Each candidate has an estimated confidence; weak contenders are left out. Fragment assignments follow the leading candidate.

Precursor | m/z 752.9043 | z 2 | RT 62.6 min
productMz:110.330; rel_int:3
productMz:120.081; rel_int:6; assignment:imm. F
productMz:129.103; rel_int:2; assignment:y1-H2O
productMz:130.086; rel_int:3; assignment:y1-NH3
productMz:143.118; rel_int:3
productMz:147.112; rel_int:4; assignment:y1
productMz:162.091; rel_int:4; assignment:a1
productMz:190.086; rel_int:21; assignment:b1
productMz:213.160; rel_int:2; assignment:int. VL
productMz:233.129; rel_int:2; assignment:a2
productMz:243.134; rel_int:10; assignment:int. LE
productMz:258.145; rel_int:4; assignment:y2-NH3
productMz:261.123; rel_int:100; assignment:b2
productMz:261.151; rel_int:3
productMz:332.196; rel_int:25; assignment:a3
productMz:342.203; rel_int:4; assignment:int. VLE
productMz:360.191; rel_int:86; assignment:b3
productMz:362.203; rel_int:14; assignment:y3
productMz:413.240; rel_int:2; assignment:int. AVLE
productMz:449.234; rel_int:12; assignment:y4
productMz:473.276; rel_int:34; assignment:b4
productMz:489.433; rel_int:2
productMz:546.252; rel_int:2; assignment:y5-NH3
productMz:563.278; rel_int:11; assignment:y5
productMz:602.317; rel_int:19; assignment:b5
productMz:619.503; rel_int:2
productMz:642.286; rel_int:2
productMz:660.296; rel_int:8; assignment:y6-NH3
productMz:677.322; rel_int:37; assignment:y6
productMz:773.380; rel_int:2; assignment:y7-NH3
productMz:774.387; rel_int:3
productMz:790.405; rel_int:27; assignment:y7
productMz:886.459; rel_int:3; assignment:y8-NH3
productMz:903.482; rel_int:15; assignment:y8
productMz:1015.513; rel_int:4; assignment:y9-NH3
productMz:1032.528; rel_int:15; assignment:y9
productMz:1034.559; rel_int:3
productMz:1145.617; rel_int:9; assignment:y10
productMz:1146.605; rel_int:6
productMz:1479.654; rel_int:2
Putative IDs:
1) (ac)-FAVLEILNNSSQK | almost certain
Mods: acetylation on the N-terminus
Molecular formula: C67H109N17O22
Theoretical neutral mass: 1503.7933 Da
Mass error: +0.5 ppm
Explained intensity: 94%
Bonds covered: 11 of 12
Source protein: Clarin-3 (CLRN3, Q8NCR9)
Residues the ladder does not order: S11-Q12

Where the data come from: The origin of the sample is Homo sapiens. The peptides result from digestion with trypsin. Tandem mass spectra were obtained by HCD.